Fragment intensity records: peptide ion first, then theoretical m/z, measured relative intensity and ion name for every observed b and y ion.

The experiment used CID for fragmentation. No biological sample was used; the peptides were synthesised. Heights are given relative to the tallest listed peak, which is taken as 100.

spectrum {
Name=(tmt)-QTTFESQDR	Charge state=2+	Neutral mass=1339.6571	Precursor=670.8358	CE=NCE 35
       m/z  Abundance        Ion
--------------------------------
   290.146          2         y2
   358.229         28         b1
   418.204          2         y3
   441.701          1      y7^2+
   459.276         11         b2
   505.237         77         y4
   560.324         18         b3
   634.279          7         y5
   707.393         23         b4
   781.348         12         y6
   836.435        100         b5
   882.395         19         y7
   923.467         15         b6
   983.443         56         y8
  1051.526         12         b7
  1166.553         97         b8
}

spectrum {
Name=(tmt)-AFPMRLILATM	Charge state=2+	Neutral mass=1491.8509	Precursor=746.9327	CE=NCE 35
       m/z  Abundance        Ion
--------------------------------
   251.106          6         y2
   301.207         24         b1
   416.739         19      b5^2+
   435.227          1         y4
   448.276         37         b2
   473.281          9      b6^2+
   474.772          2      y8^2+
   523.298          1      y9^2+
   529.823         21      b7^2+
   545.328          4         b3
   548.311          1         y5
   586.365         59      b8^2+
   596.833          2     y10^2+
   621.883         99      b9^2+
   661.395          2         y6
   672.407        100     b10^2+
   676.369          9         b4
   817.496          4         y7
   832.470          4         b5
   945.554          3         b6
   948.537          2         y8
  1045.590         64         y9
  1058.638         15         b7
  1171.722         16         b8
  1192.658         33        y10
  1242.759         18         b9
  1343.807          2        b10
}

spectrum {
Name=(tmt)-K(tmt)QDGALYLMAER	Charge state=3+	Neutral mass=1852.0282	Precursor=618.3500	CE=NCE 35
       m/z  Abundance        Ion
--------------------------------
   175.119          1         y1
   294.218          3      b1^2+
   358.247          7      b2^2+
   375.199          2         y3
   415.760        100      b3^2+
   444.271          6      b4^2+
   479.790         17      b5^2+
   506.239          5         y4
   512.268          1      y9^2+
   536.332         32      b6^2+
   569.782          3     y10^2+
   587.428          4         b1
   633.811          1     y11^2+
   674.405         35      b8^2+
   739.926         17      b9^2+
   775.444         12     b10^2+
   782.387          7         y6
   830.514          2         b3
   839.966         24     b11^2+
   895.471          4         y7
   966.508          1         y8
  1023.529         20         y9
  1266.615          1        y11
}

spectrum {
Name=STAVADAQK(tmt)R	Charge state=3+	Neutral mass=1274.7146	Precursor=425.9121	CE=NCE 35
       m/z  Abundance        Ion
--------------------------------
   189.087          8         b2
   260.124          2         b3
   330.721          3      y3^2+
   359.193          5         b4
   366.240         20      y4^2+
   459.272         45      y6^2+
   508.806         42      y7^2+
   544.325        100      y8^2+
}

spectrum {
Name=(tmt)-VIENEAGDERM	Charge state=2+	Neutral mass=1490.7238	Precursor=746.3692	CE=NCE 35
       m/z  Abundance        Ion
--------------------------------
   304.129         12      y5^2+
   306.159         10         y2
   329.239         10         b1
   435.202         66         y3
   442.323          8         b2
   571.365         13         b3
   607.250          2         y5
   671.844          8     b10^2+
   678.288         14         y6
   685.408          6         b4
   807.330          2         y7
   814.451         21         b5
   885.488          9         b6
   921.373         11         y8
   942.509          4         b7
  1050.416          7         y9
  1057.536        100         b8
  1163.500         15        y10
  1186.579          7         b9
}

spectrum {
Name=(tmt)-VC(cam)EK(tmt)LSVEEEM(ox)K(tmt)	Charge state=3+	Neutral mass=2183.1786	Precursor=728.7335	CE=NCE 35
       m/z  Abundance        Ion
--------------------------------
   544.831         50      b5^2+
   702.402        100      b8^2+
   766.923         25      b9^2+
   831.445         50     b10^2+
   928.481         25     y11^2+
}

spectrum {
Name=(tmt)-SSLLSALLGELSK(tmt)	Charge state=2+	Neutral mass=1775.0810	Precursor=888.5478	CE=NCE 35
       m/z  Abundance        Ion
--------------------------------
   317.202          6         b1
   376.276         42         y1
   404.234         22         b2
   463.308         31         y2
   517.318         51         b3
   530.334          3      y8^2+
   573.850          3      y9^2+
   576.392         44         y3
   630.402         55         b4
   686.934          7     y11^2+
   705.434          9         y4
   717.434         46         b5
   730.450          6     y12^2+
   762.456        100         y5
   788.472         49         b6
   875.540         59         y6
   901.556         59         b7
   988.624         52         y7
  1014.640         55         b8
  1059.661         44         y8
  1071.661         14         b9
  1146.693         67         y9
  1200.704         34        b10
  1259.777         33        y10
  1313.788         16        b11
  1372.861          7        y11
  1400.820         14        b12
  1459.893         11        y12
}

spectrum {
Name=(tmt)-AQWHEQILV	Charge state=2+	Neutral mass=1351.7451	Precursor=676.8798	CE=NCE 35
       m/z  Abundance        Ion
--------------------------------
   441.227          3      b5^2+
   505.256         36      b6^2+
   561.798        100      b7^2+
   615.345          1         b3
   618.340         78      b8^2+
   752.404          4         b4
   881.447          4         b5
  1009.505          1         b6
}

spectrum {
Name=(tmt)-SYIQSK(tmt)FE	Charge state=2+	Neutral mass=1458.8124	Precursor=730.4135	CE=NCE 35
       m/z  Abundance        Ion
--------------------------------
   317.202         20         b1
   434.242          3      y5^2+
   480.266         41         b2
   490.784          2      y6^2+
   572.316         43      y7^2+
   583.353         63      b6^2+
   593.350         36         b3
   652.387         29         y3
   656.887        100      b7^2+
   739.419         28         y4
   808.440         10         b5
   867.477         42         y5
   980.561         33         y6
  1143.625         25         y7
}

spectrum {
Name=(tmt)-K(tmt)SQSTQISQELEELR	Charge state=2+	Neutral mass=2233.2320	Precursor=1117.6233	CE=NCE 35
       m/z  Abundance        Ion
--------------------------------
   417.246         22         y3
   546.288         19         y4
   587.428         97         b1
   616.374         14      b7^2+
   659.372         67         y5
   673.352          2     y11^2+
   674.460         12         b2
   716.868          3     y12^2+
   723.919          5      b9^2+
   780.897         10     y13^2+
   788.415        100         y6
   802.519         45         b3
   844.983         43     b11^2+
   889.551         24         b4
   916.473         19         y7
   974.025         22     b13^2+
   990.598         17         b5
  1003.505         66         y8
  1030.567         62     b14^2+
  1118.657         10         b6
  1231.741         71         b7
  1244.648         21        y10
  1318.773         14         b8
  1345.696         21        y11
  1432.728         22        y12
  1446.832         16         b9
  1560.786         10        y13
  1575.874         28        b10
  1647.818         33        y14
  1688.958          5        b11
  1818.001         10        b12
  1947.043          9        b13
}

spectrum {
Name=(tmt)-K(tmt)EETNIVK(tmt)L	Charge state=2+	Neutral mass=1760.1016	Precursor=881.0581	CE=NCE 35
       m/z  Abundance        Ion
--------------------------------
   489.360         30         y2
   530.806         10      b5^2+
   587.428         27         b1
   588.428         23         y3
   636.882          8      b7^2+
   701.512          8         y4
   716.471         18         b2
   815.555        100         y5
   845.513         19         b3
   916.603         17         y6
   946.561          5         b4
  1045.646         15         y7
  1060.604         23         b5
  1173.688         25         b6
  1174.688         31         y8
  1272.756         36         b7
}